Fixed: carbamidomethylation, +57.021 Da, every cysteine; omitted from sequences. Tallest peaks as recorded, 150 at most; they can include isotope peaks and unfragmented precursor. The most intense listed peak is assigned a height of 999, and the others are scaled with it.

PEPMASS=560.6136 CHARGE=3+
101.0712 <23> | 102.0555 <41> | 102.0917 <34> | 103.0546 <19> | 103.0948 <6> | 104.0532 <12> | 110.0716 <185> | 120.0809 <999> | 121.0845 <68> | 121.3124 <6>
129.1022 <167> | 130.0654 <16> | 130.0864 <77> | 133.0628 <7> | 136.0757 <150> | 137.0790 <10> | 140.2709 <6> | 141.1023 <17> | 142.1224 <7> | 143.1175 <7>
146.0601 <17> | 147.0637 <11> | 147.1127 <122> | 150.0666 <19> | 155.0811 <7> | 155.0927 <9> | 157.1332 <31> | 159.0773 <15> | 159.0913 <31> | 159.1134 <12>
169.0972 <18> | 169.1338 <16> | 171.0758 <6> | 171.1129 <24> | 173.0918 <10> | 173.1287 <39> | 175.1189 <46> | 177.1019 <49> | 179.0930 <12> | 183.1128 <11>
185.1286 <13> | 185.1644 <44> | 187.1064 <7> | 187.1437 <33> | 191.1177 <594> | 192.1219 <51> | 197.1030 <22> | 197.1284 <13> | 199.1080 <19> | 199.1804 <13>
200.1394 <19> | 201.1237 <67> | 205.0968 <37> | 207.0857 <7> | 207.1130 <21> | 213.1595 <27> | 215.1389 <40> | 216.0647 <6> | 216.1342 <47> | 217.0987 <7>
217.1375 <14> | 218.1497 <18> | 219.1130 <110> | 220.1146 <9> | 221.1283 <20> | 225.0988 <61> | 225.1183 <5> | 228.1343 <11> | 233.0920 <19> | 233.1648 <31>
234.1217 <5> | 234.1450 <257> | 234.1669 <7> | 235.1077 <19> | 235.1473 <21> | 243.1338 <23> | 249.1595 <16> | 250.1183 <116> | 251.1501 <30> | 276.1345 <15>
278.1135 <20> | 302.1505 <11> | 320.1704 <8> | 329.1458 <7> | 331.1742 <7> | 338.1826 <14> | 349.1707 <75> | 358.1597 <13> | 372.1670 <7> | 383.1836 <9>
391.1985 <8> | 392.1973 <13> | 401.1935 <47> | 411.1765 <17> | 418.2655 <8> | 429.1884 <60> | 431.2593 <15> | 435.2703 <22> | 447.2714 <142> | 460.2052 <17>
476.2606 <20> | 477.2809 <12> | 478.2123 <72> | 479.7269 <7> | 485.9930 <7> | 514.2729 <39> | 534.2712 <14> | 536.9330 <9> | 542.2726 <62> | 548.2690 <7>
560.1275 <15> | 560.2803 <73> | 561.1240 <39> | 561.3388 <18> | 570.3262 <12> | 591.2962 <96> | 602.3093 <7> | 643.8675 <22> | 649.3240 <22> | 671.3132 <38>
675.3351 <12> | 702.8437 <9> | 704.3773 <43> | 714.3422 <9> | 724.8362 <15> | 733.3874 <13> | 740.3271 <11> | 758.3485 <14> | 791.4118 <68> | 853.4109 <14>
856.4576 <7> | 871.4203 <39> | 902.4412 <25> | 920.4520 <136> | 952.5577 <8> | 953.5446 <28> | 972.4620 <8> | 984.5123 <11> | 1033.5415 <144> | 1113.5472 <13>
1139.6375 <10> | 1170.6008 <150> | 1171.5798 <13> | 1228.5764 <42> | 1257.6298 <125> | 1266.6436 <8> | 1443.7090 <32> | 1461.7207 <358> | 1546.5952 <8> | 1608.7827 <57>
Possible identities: {"AFGFSHLESLLEDSK": "99%"}
Modified residues: none
Monoisotopic mass: 1678.8203 Da
Mass error: -0.8 ppm
Bonds covered: 14 of 14
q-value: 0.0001
Protein match: Ubiquitin thioesterase (otub1a, Q6DH16)
Observed mass: 1678.819 Da
Order not shown by the fragments: none
Marked peaks: immonium F (120.0809) | a2 (191.1177) | y13 (1461.7207) | y2 (234.1450) | immonium H (110.0716) | y1-H2O (129.1022) | y10 (1170.6008) | y9 (1033.5415) | y8 (920.4520) | y11 (1257.6298) | y1 (147.1127) | b2 (219.1130) | y5 (591.2962) | y1-NH3 (130.0864) | y3 (349.1707) | y4 (478.2123) | immonium F+i (121.0845) | y7 (791.4118) | SL internal (201.1237) | SH internal (225.0988) | GFSH internal (429.1884) | y14 (1608.7827) | a2+i (192.1219) | FG-CO internal (177.1019) | y2-H2O (216.1342) | y6 (704.3773) | immonium E (102.0555) | LE-CO internal (215.1389) | b8-H2O (871.4203) | SL-CO internal (173.1287) | FG internal (205.0968) | y13-H2O (1443.7090) | HL internal (251.1501) | y8-H2O (902.4412) | LE internal (243.1338) | SH-CO internal (197.1030) | y2+i (235.1473) | FS-CO internal (207.1130) | FS internal (235.1077) | y4-H2O (460.2052) | b3 (276.1345) | y2-H2O+i (217.1375) | b14-H2O²⁺ (758.3485) | SHL internal (338.1826) | LED internal (358.1597) | SL-H2O internal (183.1128) | y12²⁺ (702.8437) | y14³⁺ (536.9330) | b2+i (220.1146) | SHL-H2O internal (320.1704) | b9-H2O²⁺ (479.7269) | FSH internal (372.1670) | FS-H2O internal (217.0987) | SH-H2O internal (207.0857)

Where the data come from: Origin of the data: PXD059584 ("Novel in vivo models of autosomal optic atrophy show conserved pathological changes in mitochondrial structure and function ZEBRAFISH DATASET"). The specimen is from Danio rerio. The study tests how loss of Opa1, the gene behind autosomal optic atrophy, affects mitochondrial proteins in vivo, using zebrafish opa1 crispant larvae. Heads of opa1 crispant and buffer-injected control larvae at about 123 hours post fertilisation were compared by label-free proteomics. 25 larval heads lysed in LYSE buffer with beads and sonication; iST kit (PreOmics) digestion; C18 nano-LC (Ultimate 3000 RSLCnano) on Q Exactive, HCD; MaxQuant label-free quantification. Conditions of this sample: material: larval heads. Proteins were subjected to digestion with trypsin. Mass spectrometer: Q Exactive. Multiply charged fragments may be listed at their singly charged m/z, since the data were charge-deconvoluted.